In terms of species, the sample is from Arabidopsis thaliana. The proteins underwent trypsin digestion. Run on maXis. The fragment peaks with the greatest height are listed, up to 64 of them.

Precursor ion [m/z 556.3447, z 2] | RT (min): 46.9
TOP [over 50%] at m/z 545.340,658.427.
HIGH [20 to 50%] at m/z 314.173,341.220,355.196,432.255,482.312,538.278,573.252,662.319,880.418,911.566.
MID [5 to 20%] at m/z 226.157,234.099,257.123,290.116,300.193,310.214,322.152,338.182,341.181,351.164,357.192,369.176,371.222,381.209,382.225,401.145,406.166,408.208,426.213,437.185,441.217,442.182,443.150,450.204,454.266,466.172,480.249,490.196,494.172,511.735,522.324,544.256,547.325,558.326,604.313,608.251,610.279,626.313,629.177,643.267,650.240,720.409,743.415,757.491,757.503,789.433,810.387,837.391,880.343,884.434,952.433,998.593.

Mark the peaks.
y4 = 432.255 | y5 = 545.340 | y6 = 658.427 | y7 = 757.491 | y9 = 911.566 | y10 = 998.593 | b4 = 355.196 | b5 = 454.266 | internal PVL = 310.214 | internal SGPV = 341.181

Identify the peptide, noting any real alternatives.
#1 LSGPVLILGSR: 0.99

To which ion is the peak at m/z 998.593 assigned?
That peak, m/z 998.593, is y10: the last 10 residues (SGPVLILGSR), charge 1+.

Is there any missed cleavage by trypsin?
No missed cleavages.